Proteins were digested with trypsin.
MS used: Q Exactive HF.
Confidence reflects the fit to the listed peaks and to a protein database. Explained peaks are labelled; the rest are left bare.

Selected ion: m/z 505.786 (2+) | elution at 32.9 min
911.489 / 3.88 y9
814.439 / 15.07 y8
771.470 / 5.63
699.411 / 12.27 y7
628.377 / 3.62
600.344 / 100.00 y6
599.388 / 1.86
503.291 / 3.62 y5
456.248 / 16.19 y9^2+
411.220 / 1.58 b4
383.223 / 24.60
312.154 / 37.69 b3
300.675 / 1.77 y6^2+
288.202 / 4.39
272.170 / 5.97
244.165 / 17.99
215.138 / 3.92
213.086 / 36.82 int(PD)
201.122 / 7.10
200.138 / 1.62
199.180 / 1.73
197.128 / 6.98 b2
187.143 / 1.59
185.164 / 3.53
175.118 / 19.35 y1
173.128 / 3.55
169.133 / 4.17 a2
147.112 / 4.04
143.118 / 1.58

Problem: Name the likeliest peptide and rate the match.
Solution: VPDVPGIASR
Reliability: confident

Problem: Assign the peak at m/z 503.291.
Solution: The ion observed at m/z 503.291 is y5. It represents the last 5 residues (GIASR), charge 1+.

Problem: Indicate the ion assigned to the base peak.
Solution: The peak at m/z 600.344 comes from y6, that is, the last 6 residues (PGIASR), charge 1+.